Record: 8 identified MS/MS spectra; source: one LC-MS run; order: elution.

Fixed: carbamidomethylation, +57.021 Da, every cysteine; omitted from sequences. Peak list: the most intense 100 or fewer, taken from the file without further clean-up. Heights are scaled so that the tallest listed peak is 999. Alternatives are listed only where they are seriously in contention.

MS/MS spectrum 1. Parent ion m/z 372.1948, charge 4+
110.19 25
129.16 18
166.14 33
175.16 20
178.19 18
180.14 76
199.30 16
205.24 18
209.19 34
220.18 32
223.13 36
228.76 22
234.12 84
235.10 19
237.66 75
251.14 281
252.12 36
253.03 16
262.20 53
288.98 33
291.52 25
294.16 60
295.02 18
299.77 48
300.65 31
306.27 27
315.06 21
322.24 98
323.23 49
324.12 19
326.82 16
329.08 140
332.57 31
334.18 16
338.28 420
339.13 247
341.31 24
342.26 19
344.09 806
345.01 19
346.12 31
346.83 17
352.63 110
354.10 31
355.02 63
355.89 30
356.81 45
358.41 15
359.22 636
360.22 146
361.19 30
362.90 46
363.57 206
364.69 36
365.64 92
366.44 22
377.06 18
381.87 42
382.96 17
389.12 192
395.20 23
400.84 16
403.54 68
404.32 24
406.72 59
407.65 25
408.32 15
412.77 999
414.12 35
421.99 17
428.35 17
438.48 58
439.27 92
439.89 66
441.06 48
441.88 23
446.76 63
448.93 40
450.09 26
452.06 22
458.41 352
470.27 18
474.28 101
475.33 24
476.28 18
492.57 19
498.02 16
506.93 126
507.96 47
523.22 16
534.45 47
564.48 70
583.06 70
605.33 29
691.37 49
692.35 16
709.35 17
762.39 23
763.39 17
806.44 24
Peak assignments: 175.16 -> y1, 262.20 -> y2, 359.22 -> y3, 474.28 -> y4, 389.12 -> y11+++, 412.77 -> y12+++, 458.41 -> y13+++, 251.14 -> b2, 322.24 -> b3, 605.33 -> b6, 506.93 -> b10++, 338.28 -> b10+++, 110.19 -> immonium H, 360.22 -> y3 M+1, 475.33 -> y4 M+1
Best hit: LHAPGEKAAHDPSR
Confidence: 99%

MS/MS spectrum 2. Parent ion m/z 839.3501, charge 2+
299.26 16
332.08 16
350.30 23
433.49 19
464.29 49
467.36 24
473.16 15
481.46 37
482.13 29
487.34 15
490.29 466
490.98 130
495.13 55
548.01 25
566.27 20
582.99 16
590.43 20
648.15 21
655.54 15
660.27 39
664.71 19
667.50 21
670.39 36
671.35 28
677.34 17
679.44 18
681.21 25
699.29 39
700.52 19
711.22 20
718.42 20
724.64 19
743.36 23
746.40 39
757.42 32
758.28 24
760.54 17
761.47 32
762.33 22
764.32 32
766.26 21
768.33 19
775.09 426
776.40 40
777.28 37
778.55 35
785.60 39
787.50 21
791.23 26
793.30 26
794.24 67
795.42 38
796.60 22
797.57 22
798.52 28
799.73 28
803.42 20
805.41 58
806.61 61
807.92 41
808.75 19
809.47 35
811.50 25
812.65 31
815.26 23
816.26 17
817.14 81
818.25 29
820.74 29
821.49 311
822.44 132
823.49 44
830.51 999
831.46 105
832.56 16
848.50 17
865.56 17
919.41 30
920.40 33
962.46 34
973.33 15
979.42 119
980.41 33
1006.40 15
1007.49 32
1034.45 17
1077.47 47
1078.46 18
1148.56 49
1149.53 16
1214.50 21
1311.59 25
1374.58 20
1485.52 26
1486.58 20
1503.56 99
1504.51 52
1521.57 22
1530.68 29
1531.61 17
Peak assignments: 464.29 -> y3, 677.34 -> y5, 778.55 -> y6, 979.42 -> y8, 490.29 -> y8++, 775.09 -> y13++, 350.30 -> b3, 699.29 -> b6, 1214.50 -> b11, 1374.58 -> b12, 1503.56 -> b13, 660.27 -> y5-NH3, 962.46 -> y8-NH3, 1077.47 -> y9-NH3, 1148.56 -> y10-NH3, 1311.59 -> y11-NH3, 1530.68 -> y13-H2O, 495.13 -> b4-H2O, 681.21 -> b6-H2O, 1485.52 -> b13-H2O, 830.51 -> precursor-H2O++, 980.41 -> y8 M+1, 1078.46 -> y9-NH3 M+1, 1149.53 -> y10-NH3 M+1, 1504.51 -> b13 M+1
Best hit: EGYYADNSTGRCER
Confidence: 99%

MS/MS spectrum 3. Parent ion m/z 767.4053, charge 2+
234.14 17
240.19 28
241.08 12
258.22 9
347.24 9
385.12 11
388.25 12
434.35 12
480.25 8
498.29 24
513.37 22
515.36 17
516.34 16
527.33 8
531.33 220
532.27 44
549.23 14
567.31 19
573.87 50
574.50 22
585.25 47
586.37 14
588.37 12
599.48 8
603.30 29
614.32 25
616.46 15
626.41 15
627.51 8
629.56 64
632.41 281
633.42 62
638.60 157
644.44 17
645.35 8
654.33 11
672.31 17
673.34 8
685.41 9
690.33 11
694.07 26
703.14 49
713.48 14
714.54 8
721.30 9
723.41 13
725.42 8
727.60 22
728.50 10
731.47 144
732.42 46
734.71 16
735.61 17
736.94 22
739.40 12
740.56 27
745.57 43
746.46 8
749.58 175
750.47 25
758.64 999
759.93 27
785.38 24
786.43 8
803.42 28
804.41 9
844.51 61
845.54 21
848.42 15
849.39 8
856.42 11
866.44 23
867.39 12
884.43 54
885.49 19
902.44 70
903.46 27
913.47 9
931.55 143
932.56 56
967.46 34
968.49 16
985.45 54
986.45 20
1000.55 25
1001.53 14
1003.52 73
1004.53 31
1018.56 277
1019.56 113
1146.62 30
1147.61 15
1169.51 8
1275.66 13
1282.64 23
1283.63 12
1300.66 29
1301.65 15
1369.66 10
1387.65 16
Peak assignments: 531.33 -> y5, 632.41 -> y6, 731.47 -> y7, 844.51 -> y8, 931.55 -> y9, 1018.56 -> y10, 1146.62 -> y11, 573.87 -> y11++, 638.60 -> y12++, 703.14 -> y13++, 603.30 -> b5, 803.42 -> b7, 902.44 -> b8, 1003.52 -> b9, 1300.66 -> b12, 513.37 -> y5-H2O, 614.32 -> y6-H2O, 1000.55 -> y10-H2O, 498.29 -> b4-H2O, 585.25 -> b5-H2O, 785.38 -> b7-H2O, 884.43 -> b8-H2O, 985.45 -> b9-H2O, 1282.64 -> b12-H2O, 758.64 -> precursor-H2O++, 532.27 -> y5 M+1, 586.37 -> b5-H2O M+1, 633.42 -> y6 M+1, 732.42 -> y7 M+1, 804.41 -> b7 M+1, 845.54 -> y8 M+1, 903.46 -> b8 M+1, 932.56 -> y9 M+1, 1004.53 -> b9 M+1, 1019.56 -> y10 M+1, 1147.61 -> y11 M+1, 1301.65 -> b12 M+1
Best hit: EEEKSSLVTPSISK
Confidence: 99%

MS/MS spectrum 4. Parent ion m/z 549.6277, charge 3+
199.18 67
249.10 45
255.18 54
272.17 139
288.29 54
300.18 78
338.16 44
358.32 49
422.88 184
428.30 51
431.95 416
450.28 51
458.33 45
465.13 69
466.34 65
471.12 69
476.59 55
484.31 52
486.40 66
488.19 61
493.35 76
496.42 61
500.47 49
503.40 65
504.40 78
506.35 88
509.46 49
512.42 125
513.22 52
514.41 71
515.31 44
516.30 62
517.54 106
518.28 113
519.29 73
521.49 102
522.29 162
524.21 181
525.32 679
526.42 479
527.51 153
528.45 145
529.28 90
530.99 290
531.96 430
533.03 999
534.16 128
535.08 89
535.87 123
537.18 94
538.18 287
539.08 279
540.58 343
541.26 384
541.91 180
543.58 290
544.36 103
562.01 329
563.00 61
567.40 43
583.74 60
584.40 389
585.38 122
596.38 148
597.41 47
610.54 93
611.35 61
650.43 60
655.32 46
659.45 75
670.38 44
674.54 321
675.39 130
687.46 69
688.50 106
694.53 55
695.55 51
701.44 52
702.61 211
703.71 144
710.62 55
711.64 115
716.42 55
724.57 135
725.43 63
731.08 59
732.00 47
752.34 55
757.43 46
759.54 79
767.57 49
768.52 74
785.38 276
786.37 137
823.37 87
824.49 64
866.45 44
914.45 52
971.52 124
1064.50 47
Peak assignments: 272.17 -> y2, 525.32 -> y5, 596.38 -> y6, 431.95 -> y8++, 674.54 -> y12++, 731.08 -> y13++, 300.18 -> b2, 670.38 -> b5, 785.38 -> b6, 914.45 -> b7, 562.01 -> b9++, 688.50 -> b12++, 422.88 -> y8-H2O++, 610.54 -> y11++ or b10++, 597.41 -> y6 M+1, 786.37 -> b6 M+1
Best hit: WIKEIDEHAPGVPR
Confidence: 99%

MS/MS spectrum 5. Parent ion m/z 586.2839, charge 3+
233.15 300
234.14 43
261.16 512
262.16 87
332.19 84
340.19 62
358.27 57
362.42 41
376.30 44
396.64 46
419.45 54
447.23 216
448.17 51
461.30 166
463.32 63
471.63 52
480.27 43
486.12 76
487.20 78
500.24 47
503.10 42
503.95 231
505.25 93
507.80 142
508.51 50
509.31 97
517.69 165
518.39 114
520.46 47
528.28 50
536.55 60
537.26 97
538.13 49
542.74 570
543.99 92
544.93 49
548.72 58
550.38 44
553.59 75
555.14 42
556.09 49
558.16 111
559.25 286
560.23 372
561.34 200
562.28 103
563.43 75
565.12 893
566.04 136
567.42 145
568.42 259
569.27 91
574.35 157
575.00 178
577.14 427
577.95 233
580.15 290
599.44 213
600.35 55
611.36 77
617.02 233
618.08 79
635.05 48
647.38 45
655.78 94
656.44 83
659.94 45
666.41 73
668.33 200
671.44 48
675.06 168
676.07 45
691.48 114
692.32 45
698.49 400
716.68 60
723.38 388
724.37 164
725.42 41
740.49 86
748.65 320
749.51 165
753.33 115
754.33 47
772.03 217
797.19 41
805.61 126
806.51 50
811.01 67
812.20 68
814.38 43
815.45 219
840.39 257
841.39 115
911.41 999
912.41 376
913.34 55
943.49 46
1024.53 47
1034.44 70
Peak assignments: 261.16 -> y2, 376.30 -> y3, 447.23 -> y4, 560.23 -> y5, 723.38 -> y6, 675.06 -> y11++, 748.65 -> y12++, 805.61 -> y13++, 461.30 -> b7++, 1034.44 -> b8, 517.69 -> b8++, 599.44 -> b9++, 655.78 -> b10++, 691.48 -> b11++, 505.25 -> b4-H2O, 448.17 -> y4 M+1, 724.37 -> y6 M+1
Best hit: M(ox)NM(ox)NLRELYLADNK
Confidence: 99%

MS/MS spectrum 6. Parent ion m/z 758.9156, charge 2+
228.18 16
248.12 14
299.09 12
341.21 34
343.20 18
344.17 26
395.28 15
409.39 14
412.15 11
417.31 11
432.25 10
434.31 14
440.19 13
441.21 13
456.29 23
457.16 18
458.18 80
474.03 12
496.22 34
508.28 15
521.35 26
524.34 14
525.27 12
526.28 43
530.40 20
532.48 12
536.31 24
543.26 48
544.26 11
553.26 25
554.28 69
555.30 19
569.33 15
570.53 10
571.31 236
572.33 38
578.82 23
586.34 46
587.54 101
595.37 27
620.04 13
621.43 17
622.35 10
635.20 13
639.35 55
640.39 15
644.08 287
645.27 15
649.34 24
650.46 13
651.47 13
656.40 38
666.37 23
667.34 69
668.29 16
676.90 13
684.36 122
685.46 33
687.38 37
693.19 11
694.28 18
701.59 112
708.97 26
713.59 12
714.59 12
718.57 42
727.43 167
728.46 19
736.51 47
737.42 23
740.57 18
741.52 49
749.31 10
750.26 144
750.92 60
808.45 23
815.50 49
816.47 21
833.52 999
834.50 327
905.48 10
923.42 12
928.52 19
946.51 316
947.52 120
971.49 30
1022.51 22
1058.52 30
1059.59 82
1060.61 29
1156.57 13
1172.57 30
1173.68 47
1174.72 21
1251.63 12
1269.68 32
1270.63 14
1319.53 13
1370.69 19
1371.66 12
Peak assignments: 521.35 -> y5, 649.34 -> y6, 736.51 -> y7, 833.52 -> y8, 946.51 -> y9, 1059.59 -> y10, 530.40 -> y10++, 1173.68 -> y11, 587.54 -> y11++, 644.08 -> y12++, 701.59 -> y13++, 344.17 -> b3, 458.18 -> b4, 571.31 -> b5, 684.36 -> b6, 1269.68 -> b12, 815.50 -> y8-H2O, 553.26 -> b5-H2O, 554.28 -> b5-NH3, 666.37 -> b6-H2O, 667.34 -> b6-NH3, 543.26 -> a5, 656.40 -> a6, 555.30 -> b5-NH3 M+1, 572.33 -> b5 M+1, 650.46 -> y6 M+1, 668.29 -> b6-NH3 M+1, 685.46 -> b6 M+1, 737.42 -> y7 M+1, 834.50 -> y8 M+1, 947.52 -> y9 M+1, 1060.61 -> y10 M+1, 1174.72 -> y11 M+1, 1270.63 -> b12 M+1
Best hit: DDINLLPSKSSVTK
Confidence: 99%

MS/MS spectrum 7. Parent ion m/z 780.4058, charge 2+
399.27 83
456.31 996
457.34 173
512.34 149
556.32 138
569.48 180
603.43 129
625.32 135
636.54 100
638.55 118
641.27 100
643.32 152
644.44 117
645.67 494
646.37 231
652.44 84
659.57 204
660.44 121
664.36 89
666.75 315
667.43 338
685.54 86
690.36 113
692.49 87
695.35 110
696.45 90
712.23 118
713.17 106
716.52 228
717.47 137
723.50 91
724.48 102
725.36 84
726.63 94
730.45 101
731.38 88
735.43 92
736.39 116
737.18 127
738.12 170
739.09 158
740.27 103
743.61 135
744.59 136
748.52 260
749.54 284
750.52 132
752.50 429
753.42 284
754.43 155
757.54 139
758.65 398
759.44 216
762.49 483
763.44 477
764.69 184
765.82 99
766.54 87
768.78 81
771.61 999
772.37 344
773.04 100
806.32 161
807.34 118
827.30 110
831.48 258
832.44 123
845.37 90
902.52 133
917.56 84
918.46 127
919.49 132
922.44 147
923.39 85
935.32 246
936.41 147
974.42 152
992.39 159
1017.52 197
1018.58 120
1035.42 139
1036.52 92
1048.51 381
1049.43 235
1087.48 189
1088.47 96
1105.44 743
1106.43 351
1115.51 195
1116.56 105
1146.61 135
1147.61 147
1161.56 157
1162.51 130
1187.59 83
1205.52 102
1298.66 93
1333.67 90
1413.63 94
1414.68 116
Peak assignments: 556.32 -> y4, 643.32 -> y5, 806.32 -> y6, 935.32 -> y7, 1048.51 -> y8, 1161.56 -> y9, 399.27 -> b4, 512.34 -> b5, 917.56 -> b8, 1413.63 -> b12, 736.39 -> b7-H2O, 625.32 -> b6 or y5-H2O, 771.61 -> precursor-H2O++, 936.41 -> y7 M+1, 1049.43 -> y8 M+1, 1162.51 -> y9 M+1
Best hit: LGEVIIEYSFDFK
Confidence: 90%

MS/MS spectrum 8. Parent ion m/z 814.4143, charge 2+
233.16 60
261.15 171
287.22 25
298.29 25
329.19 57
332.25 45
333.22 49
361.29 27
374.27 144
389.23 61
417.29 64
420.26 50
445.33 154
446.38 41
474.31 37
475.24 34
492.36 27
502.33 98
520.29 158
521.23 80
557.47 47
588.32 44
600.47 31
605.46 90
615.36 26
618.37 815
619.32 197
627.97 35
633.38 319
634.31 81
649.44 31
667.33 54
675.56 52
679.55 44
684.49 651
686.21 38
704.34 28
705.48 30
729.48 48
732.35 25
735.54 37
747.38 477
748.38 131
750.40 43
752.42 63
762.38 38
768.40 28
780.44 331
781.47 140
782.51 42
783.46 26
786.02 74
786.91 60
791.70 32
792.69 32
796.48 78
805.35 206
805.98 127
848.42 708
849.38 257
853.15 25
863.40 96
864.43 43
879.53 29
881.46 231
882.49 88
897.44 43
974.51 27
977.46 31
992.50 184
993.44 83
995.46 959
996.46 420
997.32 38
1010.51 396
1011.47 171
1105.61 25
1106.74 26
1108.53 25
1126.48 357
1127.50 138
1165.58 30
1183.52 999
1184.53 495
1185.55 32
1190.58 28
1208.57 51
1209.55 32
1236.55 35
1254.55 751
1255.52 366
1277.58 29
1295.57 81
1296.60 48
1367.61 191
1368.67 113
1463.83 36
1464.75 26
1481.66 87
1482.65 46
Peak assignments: 333.22 -> y2, 420.26 -> y3, 521.23 -> y4, 618.37 -> y5, 747.38 -> y6, 848.42 -> y7, 995.46 -> y8, 1126.48 -> y9, 1183.52 -> y10, 1254.55 -> y11, 1367.61 -> y12, 684.49 -> y12++, 261.15 -> b2, 374.27 -> b3, 445.33 -> b4, 502.33 -> b5, 633.38 -> b6, 780.44 -> b7, 881.46 -> b8, 1010.51 -> b9, 1208.57 -> b11, 1295.57 -> b12, 1481.66 -> b13, 977.46 -> y8-H2O, 1108.53 -> y9-H2O, 1165.58 -> y10-H2O, 1236.55 -> y11-H2O, 615.36 -> b6-H2O, 762.38 -> b7-H2O, 863.40 -> b8-H2O, 992.50 -> b9-H2O, 1190.58 -> b11-H2O, 1277.58 -> b12-H2O, 233.16 -> a2, 417.29 -> a4, 474.31 -> a5, 605.46 -> a6, 752.42 -> a7, 805.35 -> precursor-H2O++, 446.38 -> b4 M+1, 619.32 -> y5 M+1, 634.31 -> b6 M+1, 748.38 -> y6 M+1, 781.47 -> b7 M+1, 849.38 -> y7 M+1, 864.43 -> b8-H2O M+1, 882.49 -> b8 M+1, 993.44 -> b9-H2O M+1, 996.46 -> y8 M+1, 1011.47 -> b9 M+1, 1127.50 -> y9 M+1, 1184.53 -> y10 M+1, 1209.55 -> b11 M+1, 1255.52 -> y11 M+1, 1296.60 -> b12 M+1, 1368.67 -> y12 M+1, 1482.65 -> b13 M+1
Best hit: FLIAGMFTEPTSWK
Confidence: 99%

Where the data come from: Conditions of this sample: run type: standard; material: synthetic tryptic peptide pool. MS2 spectra: CID, acquired on Orbitrap Fusion ETD. Low-resolution MS/MS; allow 0.5 m/z on fragment masses. Origin: chemical peptide synthesis.